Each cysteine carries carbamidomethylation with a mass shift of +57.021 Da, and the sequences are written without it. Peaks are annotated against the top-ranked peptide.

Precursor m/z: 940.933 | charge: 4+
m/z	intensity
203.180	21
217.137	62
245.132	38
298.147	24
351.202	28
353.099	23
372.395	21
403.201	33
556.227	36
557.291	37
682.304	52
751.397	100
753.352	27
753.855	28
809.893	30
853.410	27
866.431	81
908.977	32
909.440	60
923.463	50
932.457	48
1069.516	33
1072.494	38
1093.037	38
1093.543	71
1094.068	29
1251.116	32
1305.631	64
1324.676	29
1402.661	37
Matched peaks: y5 = 557.291; y7 = 751.397; y14++ = 753.352; y15++ = 809.893; y16++ = 866.431; y20++ = 1093.037; b2 = 245.132; b4 = 403.201; a2 = 217.137; PEEAE internal = 556.227; y14++ isotope = 753.855; y20++ isotope = 1093.543
ID: MLGTPEEAESSEDEAGPWILLSDDKGDHPPPPESK (confidence 0.60) or anything else (confidence 0.40)

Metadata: Material from Homo sapiens was analysed. The sample: material: retinal pigment epithelium, organelle-enriched fraction; clinical group: no AMD (Minnesota Grading System stage 1). Enzyme: trypsin. Tandem mass spectra were obtained on Orbitrap Fusion Lumos.